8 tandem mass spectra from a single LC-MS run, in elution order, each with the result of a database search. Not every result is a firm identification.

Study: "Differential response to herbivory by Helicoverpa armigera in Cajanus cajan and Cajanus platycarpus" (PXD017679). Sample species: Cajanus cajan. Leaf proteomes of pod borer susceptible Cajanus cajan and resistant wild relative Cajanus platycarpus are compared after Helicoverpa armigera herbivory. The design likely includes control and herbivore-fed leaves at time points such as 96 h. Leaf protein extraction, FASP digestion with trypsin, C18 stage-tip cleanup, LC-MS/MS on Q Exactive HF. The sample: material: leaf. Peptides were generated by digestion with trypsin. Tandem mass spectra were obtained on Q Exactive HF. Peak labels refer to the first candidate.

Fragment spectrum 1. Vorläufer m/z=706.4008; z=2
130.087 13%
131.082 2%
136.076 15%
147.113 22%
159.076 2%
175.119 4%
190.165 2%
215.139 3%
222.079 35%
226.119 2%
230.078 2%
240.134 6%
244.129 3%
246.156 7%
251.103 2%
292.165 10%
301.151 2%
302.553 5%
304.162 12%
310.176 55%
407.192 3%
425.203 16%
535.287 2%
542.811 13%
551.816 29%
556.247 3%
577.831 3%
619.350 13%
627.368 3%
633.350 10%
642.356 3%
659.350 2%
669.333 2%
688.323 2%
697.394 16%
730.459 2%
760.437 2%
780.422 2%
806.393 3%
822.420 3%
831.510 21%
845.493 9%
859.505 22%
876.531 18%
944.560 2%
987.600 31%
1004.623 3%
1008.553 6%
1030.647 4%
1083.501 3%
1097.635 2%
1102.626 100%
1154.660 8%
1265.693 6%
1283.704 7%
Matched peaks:
147.11 y1 +K
310.18 y2 +Y
425.20 y3 +D
780.42 y7
1097.64 y9 +FK(+42.05)
1154.66 y10 +G
577.83 y10 2+
627.37 y11 2+ +V
159.08 b2 +AS
760.44 b8
859.51 b9 +V
987.60 b10 +K
1102.63 b11 +D
551.82 b11 2+
1265.69 b12 +Y
633.35 b12 2+
130.09 y1-NH3
292.17 y2-H2O
407.19 y3-H2O
535.29 y4-H2O
240.13 b3-H2O
542.81 b11-H2O 2+
131.08 a2
831.51 a9
697.39 precursor-H2O 2+
244.13 int(KD)
136.08 imm Y
Call: ASVGFK(+42.05)AGVKDYK
How sure: 85%
Lower-ranked matches: another sequence or form, probability 15%

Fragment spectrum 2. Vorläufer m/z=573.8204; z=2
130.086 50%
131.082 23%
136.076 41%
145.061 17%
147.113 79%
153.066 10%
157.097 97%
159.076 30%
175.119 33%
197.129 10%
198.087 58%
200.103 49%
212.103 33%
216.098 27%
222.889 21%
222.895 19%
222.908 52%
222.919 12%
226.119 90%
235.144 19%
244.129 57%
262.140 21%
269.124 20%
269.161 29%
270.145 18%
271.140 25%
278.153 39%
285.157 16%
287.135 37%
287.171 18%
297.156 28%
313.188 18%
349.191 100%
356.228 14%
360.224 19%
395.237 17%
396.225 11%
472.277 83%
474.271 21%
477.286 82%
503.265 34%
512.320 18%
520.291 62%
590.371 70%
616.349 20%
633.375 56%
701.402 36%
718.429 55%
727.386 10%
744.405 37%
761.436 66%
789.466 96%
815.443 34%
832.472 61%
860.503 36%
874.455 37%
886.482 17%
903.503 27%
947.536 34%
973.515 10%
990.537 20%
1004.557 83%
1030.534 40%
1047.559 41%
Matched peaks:
147.11 y1 +K
278.15 y2 +M
349.19 y3 +A
520.29 y4 +K(+43.01)
633.38 y5 +I
761.44 y6 +Q
832.47 y7 +A
903.50 y8 +A
990.54 y9 +S
1047.56 y10 +G
157.10 b2 +VG
244.13 b3 +S
130.09 y1-NH3
503.27 y4-NH3
616.35 y5-NH3
744.41 y6-NH3
815.44 y7-NH3
886.48 y8-NH3
973.52 y9-NH3
1030.53 y10-NH3
226.12 b3-H2O
297.16 b4-H2O
131.08 int(SA-CO)
145.06 int(GS)
159.08 int(SA)
198.09 int(GSA-H2O)
200.10 int(AQ)
216.10 int(GSA)
271.14 int(AAQ)
287.14 int(GSAA)
313.19 int(AQI)
356.23 int(IK(+43.01)A)
Call: VGSAAQIK(+43.01)AMK
How sure: 75%
Lower-ranked matches: (+43.01)-VGSAAQIKAMK, probability 15%
The site of the modification is ambiguous.

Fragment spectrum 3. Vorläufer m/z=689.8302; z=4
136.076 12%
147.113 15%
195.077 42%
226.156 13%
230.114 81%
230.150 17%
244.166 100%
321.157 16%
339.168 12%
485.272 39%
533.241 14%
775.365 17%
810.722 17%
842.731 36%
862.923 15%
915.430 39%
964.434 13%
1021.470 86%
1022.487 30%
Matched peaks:
147.11 y1 +K
244.17 y2 +P
533.24 y4 +C(+57.02)E
775.37 y6 +IE
915.43 y15 2+
1021.47 y17 2+ +PD
842.73 y22 3+
230.11 b2 +TQ
226.16 y2-H2O
964.43 y16-NH3 2+
230.15 int(TK)
485.27 int(PGTTK)
136.08 imm Y
Call: TQPGTTKPDEGDRHPYSIIEC(+57.02)EPK selected as M+1
How sure: 90%
Lower-ranked matches: none in contention
Species: Cajanus cajan

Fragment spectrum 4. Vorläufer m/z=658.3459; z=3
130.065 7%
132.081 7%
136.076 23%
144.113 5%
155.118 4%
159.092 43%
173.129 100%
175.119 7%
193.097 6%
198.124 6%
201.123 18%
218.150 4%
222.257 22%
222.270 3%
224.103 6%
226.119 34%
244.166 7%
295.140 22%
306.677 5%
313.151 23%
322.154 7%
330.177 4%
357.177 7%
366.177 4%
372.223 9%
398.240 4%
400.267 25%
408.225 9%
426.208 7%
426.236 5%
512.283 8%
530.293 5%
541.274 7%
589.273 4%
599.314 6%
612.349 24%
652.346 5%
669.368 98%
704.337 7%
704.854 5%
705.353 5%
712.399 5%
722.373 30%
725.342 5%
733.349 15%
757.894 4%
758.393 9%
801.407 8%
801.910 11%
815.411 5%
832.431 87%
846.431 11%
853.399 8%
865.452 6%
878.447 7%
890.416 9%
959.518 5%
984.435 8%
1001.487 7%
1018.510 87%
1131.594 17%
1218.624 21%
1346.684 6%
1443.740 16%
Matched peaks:
244.17 y2 +PK
400.27 y3 +R
612.35 y5 +PD
306.68 y5 2+
669.37 y6 +G
832.43 y7 +Y
1018.51 y8 +W
1131.59 y9 +I
1218.62 y10 +S
1346.68 y11 +Q
1443.74 y12 +P
722.37 y12 2+
757.89 y13 2+ +A
801.41 y14 2+ +S
201.12 b2 +TV
372.22 b3 +K(+43.01)
530.29 b5 +SA
815.41 y7-NH3
1001.49 y8-NH3
878.45 y15-NH3 2+
512.28 b5-H2O
173.13 a2
652.35 precursor-H2O 3+
198.12 int(PQ-CO)
226.12 int(PQ)
295.14 int(PQS-H2O)
313.15 int(PQS)
330.18 int(K(+43.01)SA)
426.21 int(GPDR)
426.24 int(PQSI)
136.08 imm Y
159.09 imm W
801.91 y14 2+ isotope
Call: TVK(+43.01)SAPQSIWYGPDRPK
How sure: 80%
Lower-ranked matches: (+43.01)-TVKSAPQSIWYGPDRPK, probability 10%
The site of the modification is ambiguous.
Species: Cajanus cajan

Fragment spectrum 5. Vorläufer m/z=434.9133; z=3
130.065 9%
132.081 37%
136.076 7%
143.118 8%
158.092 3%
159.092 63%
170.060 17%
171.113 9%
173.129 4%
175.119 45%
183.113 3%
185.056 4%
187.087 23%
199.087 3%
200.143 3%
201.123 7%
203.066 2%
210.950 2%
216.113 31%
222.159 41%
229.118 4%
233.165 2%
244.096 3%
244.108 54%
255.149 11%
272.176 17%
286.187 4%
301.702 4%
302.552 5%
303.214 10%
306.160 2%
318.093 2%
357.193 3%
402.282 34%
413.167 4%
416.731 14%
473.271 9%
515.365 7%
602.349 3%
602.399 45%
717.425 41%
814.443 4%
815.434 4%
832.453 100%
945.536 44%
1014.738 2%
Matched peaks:
175.12 y1 +R
303.21 y2 +K
402.28 y3 +V
515.37 y4 +I
602.40 y5 +S
301.70 y5 2+
717.43 y6 +D
832.45 y7 +D
416.73 y7 2+
945.54 y8 +I
473.27 y8 2+
171.11 b2 +LG
357.19 b3 +W
158.09 y1-NH3
286.19 y2-NH3
814.44 y7-H2O
143.12 a2
173.13 int(SI-CO)
183.11 int(SI-H2O)
185.06 int(DS-H2O)
201.12 int(SI)
203.07 int(DS)
216.11 int(GW-CO)
229.12 int(ID)
244.11 int(GW)
318.09 int(DDS)
159.09 imm W
Call: LGWIDDSIVKR selected as M+1
How sure: 99%
Lower-ranked matches: none in contention
Species: Cajanus cajan

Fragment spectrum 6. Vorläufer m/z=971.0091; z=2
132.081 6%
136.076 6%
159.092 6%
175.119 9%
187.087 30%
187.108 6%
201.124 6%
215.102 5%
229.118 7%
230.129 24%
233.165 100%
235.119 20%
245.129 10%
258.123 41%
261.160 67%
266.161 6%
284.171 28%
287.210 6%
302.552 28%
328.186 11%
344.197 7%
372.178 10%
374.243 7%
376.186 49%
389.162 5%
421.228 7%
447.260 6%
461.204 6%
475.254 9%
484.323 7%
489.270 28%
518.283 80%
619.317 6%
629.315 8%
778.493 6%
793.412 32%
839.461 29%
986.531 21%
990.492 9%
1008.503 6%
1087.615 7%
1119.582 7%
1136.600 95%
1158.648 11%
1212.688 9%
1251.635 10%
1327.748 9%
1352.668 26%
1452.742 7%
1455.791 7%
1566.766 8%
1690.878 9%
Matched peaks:
284.17 y2 +HK
421.23 y3 +H
518.28 y4 +P
793.41 y6 +FQ
1136.60 y9 +PFV
1251.64 y10 +D
1352.67 y11 +T
1566.77 y13 +DV
261.16 b2 +IF
374.24 b3 +L
489.27 b4 +D
266.16 y2-H2O
629.32 y5-NH3
1119.58 y9-NH3
233.17 a2
187.11 int(DV-CO)
201.12 int(VT)
215.10 int(DV)
229.12 int(LD)
235.12 int(PH)
245.13 int(PF)
328.19 int(LDV)
344.20 int(PFV)
372.18 int(PHH)
376.19 int(FLD)
461.20 int(TDPF)
475.25 int(FLDV)
Call: IFLDVTDPFVFQPHHK selected as M+1
How sure: 99%
Lower-ranked matches: none in contention
Species: Cajanus cajan

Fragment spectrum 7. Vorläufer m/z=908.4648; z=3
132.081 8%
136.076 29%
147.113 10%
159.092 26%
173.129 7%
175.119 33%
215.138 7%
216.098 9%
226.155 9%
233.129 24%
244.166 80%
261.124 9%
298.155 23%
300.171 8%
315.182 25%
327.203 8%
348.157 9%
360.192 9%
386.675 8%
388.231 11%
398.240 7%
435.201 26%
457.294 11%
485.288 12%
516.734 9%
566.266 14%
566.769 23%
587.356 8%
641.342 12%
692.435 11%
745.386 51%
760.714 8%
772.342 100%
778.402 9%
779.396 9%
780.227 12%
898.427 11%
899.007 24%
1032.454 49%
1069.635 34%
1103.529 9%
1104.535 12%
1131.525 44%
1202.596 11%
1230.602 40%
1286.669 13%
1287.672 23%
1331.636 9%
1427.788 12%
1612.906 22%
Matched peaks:
244.17 y2 +KP
772.34 b7
386.68 b7 2+
435.20 b8 2+ +P
1032.45 b9 +Y
516.73 b9 2+
1131.53 b10 +V
566.27 b10 2+
1230.60 b11 +V
1331.64 b12 +T
226.16 y2-H2O
1427.79 y13-CH4SO
1103.53 a10
1202.60 a11
215.14 int(TI)
216.10 int(NT)
233.13 int(PY-CO)
261.12 int(PY)
300.17 int(LW)
315.18 int(WK)
348.16 int(SM(+15.99)I)
360.19 int(PYV)
136.08 imm Y
159.09 imm W
566.77 b10 2+ isotope
1104.54 a10 isotope
Call: RPASNMDPYVVTSM(+15.99)IANTTILWKP selected as M+2
How sure: 90%
Lower-ranked matches: none in contention
Species: Cajanus cajan

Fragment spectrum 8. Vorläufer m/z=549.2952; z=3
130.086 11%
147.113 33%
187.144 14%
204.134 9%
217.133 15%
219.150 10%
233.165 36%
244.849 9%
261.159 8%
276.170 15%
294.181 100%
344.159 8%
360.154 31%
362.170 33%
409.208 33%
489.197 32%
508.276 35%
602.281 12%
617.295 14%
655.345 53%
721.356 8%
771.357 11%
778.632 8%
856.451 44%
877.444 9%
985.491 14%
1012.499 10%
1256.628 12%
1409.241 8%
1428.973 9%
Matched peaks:
147.11 y1 +K
294.18 y2 +F
409.21 y3 +D
508.28 y4 +V
655.35 y5 +F
1012.50 y8 +DEL
1256.63 y10 +PF
261.16 b2 +LF
877.44 b7
130.09 y1-NH3
276.17 y2-H2O
233.17 a2
360.15 int(PFD)
362.17 int(FVD)
489.20 int(PFDE)
602.28 int(PFDEL)
Call: LFKPFDELFVDFK selected as M+1
How sure: 99%
Lower-ranked matches: none in contention
Species: Cajanus cajan